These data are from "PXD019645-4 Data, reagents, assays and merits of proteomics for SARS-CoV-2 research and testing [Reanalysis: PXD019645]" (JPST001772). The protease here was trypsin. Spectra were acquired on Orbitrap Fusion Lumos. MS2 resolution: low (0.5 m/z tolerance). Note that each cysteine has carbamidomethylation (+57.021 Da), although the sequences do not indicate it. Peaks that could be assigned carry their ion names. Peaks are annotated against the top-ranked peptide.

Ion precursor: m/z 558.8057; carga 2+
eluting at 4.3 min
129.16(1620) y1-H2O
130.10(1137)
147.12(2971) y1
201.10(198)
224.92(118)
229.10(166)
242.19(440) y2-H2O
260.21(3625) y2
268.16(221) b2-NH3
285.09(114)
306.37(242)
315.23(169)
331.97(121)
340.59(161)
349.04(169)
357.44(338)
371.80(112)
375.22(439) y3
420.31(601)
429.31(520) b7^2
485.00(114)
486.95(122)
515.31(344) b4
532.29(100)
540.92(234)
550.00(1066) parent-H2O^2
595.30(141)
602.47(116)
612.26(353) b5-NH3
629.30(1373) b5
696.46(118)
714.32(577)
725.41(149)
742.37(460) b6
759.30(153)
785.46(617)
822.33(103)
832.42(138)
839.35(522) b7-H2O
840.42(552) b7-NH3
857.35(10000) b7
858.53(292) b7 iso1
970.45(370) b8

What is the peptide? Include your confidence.
QRTENIDIK, near certain

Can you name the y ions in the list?
y1, y2 and y3.

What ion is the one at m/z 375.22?
The ion y3 gives the peak at m/z 375.22; it corresponds to the last 3 residues (DIK), charge 1+.